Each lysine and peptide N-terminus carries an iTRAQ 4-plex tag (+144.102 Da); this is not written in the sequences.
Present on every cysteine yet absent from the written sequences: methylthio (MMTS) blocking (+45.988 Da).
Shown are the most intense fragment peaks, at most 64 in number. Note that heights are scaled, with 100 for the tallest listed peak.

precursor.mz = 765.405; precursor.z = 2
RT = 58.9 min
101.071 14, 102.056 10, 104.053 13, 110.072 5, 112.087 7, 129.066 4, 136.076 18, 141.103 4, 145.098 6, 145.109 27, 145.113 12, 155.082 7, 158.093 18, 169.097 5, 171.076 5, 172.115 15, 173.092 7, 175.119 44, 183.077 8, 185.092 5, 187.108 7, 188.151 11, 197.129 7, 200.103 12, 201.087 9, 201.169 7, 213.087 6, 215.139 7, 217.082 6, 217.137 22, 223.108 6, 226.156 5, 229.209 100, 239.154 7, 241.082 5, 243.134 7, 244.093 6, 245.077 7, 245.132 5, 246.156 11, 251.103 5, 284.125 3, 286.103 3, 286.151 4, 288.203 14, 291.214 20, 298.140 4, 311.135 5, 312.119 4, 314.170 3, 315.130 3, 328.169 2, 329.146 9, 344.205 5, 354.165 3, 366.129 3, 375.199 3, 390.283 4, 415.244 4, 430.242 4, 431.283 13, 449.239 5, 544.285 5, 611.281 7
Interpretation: AQAELEAQELQR (probable, 90%)
Mods: only the fixed ones; Formula: C61[13C]3H108N19[15N]O23; Intensity explained: 24%; From protein: Plectin (Plec, Q9QXS1); Position in protein: 1529-1540; Measured neutral mass: 1528.795 Da
Explained peaks:
101.07 → Q immonium
102.06 → E immonium
112.09 → R-NH3 immonium
145.11 → cleaved tag
158.09 → y1-NH3
175.12 → y1
188.15 → a1
286.15 → y2-NH3
344.21 → b2
415.24 → b3
544.29 → b4

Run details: The sample material stems from Mus musculus. The sample: strain: 129S1 background; material: striatal synaptosomes; itraq channels: wild type and Igf2 enhancer knockout striatum pools. Proteolytic enzyme: trypsin. The experiment used Q Exactive as its mass spectrometer.